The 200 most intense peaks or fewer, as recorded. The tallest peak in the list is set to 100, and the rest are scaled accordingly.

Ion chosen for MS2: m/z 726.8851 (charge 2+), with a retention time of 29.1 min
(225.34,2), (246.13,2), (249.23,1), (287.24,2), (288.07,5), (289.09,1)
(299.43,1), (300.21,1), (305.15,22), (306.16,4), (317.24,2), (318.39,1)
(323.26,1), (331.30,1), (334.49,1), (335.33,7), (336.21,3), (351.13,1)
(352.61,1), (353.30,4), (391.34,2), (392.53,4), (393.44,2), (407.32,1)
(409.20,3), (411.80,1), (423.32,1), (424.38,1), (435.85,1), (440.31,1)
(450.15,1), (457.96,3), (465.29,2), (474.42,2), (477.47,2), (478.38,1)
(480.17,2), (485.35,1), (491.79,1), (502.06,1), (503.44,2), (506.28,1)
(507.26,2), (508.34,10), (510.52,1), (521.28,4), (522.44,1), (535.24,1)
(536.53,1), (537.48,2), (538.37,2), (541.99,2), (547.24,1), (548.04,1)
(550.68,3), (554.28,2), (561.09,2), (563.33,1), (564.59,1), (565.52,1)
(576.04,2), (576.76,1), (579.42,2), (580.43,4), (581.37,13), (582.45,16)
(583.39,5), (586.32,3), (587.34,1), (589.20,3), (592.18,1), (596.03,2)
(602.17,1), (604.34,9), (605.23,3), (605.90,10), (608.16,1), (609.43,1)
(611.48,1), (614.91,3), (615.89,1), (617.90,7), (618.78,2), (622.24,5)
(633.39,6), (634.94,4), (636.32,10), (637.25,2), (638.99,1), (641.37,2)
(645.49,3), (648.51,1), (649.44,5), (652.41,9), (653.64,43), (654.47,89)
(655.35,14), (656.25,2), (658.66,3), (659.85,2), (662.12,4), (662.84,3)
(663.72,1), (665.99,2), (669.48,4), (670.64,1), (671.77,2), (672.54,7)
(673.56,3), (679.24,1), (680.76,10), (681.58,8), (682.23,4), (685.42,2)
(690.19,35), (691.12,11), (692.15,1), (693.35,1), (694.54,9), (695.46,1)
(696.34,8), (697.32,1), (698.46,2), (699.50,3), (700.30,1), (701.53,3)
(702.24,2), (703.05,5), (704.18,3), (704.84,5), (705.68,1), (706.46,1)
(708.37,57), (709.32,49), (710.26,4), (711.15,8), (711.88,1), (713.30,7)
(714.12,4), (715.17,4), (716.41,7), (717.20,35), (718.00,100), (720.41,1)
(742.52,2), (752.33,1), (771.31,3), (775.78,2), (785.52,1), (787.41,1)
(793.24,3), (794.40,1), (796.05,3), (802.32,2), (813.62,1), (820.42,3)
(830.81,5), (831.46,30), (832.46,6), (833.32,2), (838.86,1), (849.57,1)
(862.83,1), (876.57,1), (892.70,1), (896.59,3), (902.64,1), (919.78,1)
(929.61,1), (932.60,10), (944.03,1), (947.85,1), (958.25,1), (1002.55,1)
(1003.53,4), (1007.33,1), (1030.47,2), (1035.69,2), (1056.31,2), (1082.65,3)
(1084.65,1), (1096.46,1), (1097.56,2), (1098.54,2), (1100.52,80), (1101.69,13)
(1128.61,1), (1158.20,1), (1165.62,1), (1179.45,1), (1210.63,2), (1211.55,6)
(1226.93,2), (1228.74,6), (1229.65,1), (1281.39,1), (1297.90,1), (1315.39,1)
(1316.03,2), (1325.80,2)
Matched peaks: 353.30 b3+; 521.28 b5+; 522.44 b5+ M+1; 604.34 b6-H2O+; 605.90 y11-H2O++; 622.24 b6+; 633.39 y5+; 716.41 y6-H2O+; 718.00 precursor-H2O++; 802.32 b8-H2O+; 820.42 b8+; 831.46 y7+; 832.46 y7+ M+1; 932.60 y8+; 1003.53 y9+; 1082.65 y10-H2O+; 1100.52 y10+; 1101.69 y10+ M+1; 1228.74 y11+; 1229.65 y11+ M+1
Call: HSQPATPTPLQNR[Label:13C(6)]
Conf.: 0.99
Mass error: -1.4 ppm
Explained intensity: 28%
Cleavages seen: 6 of 12
Species: Mus musculus
Observed mass: 1451.756 Da
Stretches of unproven order: H1-S2, P7-T8, P9-R13

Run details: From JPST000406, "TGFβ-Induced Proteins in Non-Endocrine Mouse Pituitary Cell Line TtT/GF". The sample under study is from Mus musculus. Recorded for this sample: strain: TtT/GF; material: cultured cells; silac mix: vehicle (light) and SB431542 TGFβ receptor I inhibitor (heavy); fraction: fraction 20. Protease used: trypsin. MS instrument: LTQ Orbitrap. Fragment masses are of low resolution, good to about 0.5 m/z.